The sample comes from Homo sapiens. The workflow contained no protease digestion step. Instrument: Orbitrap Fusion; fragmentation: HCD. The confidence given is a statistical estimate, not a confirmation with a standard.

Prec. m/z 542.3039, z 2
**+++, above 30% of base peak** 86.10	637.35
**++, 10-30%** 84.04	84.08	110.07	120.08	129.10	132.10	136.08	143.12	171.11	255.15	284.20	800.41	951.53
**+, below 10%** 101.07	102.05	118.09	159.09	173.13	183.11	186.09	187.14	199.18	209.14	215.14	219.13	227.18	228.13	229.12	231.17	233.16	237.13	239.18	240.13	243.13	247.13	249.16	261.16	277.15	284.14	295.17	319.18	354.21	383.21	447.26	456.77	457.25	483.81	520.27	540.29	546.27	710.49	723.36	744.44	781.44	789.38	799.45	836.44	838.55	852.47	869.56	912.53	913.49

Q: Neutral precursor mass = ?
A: It is 1082.593 Da, since (m/z − 1.00728) × 2 gives that value.

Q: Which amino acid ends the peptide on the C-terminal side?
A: Valine, symbol V.

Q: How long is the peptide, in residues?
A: A total of 9 residues.

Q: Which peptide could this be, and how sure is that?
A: GLIYPWVHV, 0.99

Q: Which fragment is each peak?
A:
ion	m/z
Imm-L/I	86.10
y5+	637.35
y6+	800.41
Imm-Y	136.08
a2+	143.12
b3+	284.20
y2+	255.15
Imm-H	110.07
b2+	171.11
y7+	913.49
internal PW	284.14
internal IY-CO	249.16
b4+	447.26
y1+	118.09
y2-H2O+	237.13
internal LI-CO	199.18
internal LI	227.18
y7++	457.25
internal IY	277.15
internal PWV	383.21
y3+	354.21
y5++	319.18
internal PWVH	520.27
internal YPWV	546.27
Imm-W	159.09
y4+	540.29

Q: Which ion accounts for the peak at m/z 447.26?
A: You are looking at b4+ at m/z 447.26, which corresponds to the first 4 residues (GLIY), charge 1+.

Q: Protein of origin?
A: BLOC-2 complex member HPS3 (HPS3, Q969F9), residues 835 to 843.

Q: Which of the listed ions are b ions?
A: b2, b3 and b4.